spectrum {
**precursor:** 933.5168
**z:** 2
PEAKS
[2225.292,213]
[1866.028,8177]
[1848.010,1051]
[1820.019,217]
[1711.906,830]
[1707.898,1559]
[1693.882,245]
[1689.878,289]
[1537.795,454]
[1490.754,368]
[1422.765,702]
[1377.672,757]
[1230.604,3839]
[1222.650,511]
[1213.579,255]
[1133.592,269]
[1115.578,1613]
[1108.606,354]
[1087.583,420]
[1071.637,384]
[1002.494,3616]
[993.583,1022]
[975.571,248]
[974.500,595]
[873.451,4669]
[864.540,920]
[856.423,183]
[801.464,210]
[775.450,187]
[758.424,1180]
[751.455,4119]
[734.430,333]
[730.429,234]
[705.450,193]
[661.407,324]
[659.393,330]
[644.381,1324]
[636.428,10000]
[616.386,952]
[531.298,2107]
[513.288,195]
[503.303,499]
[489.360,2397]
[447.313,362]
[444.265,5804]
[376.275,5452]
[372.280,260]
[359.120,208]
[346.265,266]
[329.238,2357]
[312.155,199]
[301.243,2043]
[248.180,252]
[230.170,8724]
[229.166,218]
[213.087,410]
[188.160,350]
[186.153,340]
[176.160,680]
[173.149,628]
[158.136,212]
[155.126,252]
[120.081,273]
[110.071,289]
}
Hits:
1. (+229.16)-VDSLNDEIN(+0.98)FLK(+229.16) | confident
PTMs: a TMT 6/10/11-plex tag on the N-terminus, deamidation on N9 and a TMT 6/10/11-plex tag on K12
Theoretical neutral mass: 1865.0188 Da
Bonds covered: 11 of 11
Protein match: Keratin, type II cytoskeletal 4 (KRT4, P19013)
Location: 262-273
Protein's organism: Homo sapiens
Precursor neutral mass: 1865.019 Da
Residues the ladder does not order: none
Explained peaks: 120.08 (imm F); 230.17 (tag ion); 301.24 (a1); 329.24 (b1); 359.12 (internal NDE); 376.28 (y1); 444.27 (b2); 489.36 (y2); 503.30 (a3); 513.29 (b3-H2O); 531.30 (b3); 616.39 (a4); 636.43 (y3); 644.38 (b4); 730.43 (a5); 734.43 (y4-NH3); 751.46 (y4); 758.42 (b5); 856.42 (b6-NH3); 864.54 (y5); 873.45 (b6); 974.50 (a7); 975.57 (y6-H2O); 993.58 (y6); 1002.49 (b7); 1087.58 (a8); 1108.61 (y7); 1115.58 (b8); 1213.58 (b9-NH3); 1222.65 (y8); 1230.60 (b9); 1377.67 (b10); 1422.77 (y10); 1490.75 (b11); 1537.80 (y11); 1866.03 (parent)

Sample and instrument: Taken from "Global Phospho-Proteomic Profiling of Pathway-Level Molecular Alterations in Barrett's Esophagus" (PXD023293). Sample source (organism): Homo sapiens. Recorded for this sample: material: esophageal biopsy; multiplexed: Barrett's esophagus, paired adjacent normal and non-Barrett's control biopsies. Proteins were proteolysed with trypsin. MS/MS acquired on Q Exactive HF-X. The software merged each recognised isotope cluster into one peak at charge 1.